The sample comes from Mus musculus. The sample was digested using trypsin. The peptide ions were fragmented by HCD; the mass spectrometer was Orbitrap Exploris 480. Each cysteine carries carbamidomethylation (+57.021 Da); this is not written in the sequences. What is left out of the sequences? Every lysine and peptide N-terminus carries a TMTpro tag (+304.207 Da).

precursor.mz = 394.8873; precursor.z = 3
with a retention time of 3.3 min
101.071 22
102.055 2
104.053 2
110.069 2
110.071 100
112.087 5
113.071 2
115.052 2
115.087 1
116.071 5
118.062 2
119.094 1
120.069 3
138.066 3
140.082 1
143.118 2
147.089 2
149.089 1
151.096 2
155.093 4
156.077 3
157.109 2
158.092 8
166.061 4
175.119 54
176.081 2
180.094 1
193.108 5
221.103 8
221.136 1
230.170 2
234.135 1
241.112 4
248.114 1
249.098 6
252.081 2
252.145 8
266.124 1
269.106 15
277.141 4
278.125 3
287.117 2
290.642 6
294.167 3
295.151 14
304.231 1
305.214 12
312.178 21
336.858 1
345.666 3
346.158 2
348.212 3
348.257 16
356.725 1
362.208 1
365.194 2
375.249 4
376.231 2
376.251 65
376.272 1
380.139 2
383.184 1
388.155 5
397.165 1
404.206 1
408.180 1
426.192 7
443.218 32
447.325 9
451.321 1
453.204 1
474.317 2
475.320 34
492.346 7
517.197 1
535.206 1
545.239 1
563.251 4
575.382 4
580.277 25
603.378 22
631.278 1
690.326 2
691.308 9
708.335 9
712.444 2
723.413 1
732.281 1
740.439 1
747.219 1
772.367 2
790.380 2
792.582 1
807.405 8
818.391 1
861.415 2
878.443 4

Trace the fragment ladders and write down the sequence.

With m/z 394.8873 and charge 3+, the precursor has a neutral mass of 1181.640 Da.

y ions, from the C-terminus, starting at water plus a proton (19.018):
y1 175.119: +156.101 = R
y2 312.178: +137.059 = H
y3 443.218: +131.040 = M
y4 580.277: +137.059 = H
y5 708.335: +128.058 = Q
y6 807.405: +99.070 = V
From the final y ion to the full peptide (MH+): 375.24 = A with the terminal +304.21

b series | from N-terminus | start H+ (1.007):
b1 376.251: +375.244 = A with the terminal +304.21
b2 475.320: +99.069 = V
b3 603.378: +128.058 = Q
b4 740.439: +137.061 = H
Subtract the last b ion from the whole peptide (MH+, less water): 424.20 = a stretch that the mass alone does not identify

The peptide in the match is AVQHMHR, at 1181.641 Da by calculation.

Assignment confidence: 0.99
Matched peaks:
101.071	imm(Q)
104.053	imm(M)
110.071	imm(H)
112.087	imm(R-17)
157.109	y1-18
158.092	y1-17
175.119	y1
241.112	internal-HM-28
266.124	internal-QH
269.106	internal-HM
290.642	y4(2+)
294.167	y2-18
295.151	y2-17
305.214	tag ion
312.178	y2
346.158	y5-17(2+)
348.257	a1
362.208	b4-17(2+)
365.194	internal-VQH
376.251	b1
397.165	internal-QHM
404.206	y6(2+)
426.192	y3-17
443.218	y3
447.325	a2
475.320	b2
563.251	y4-17
575.382	a3
580.277	y4
603.378	b3
691.308	y5-17
708.335	y5
712.444	a4
723.413	b4-17
740.439	b4
790.380	y6-17
807.405	y6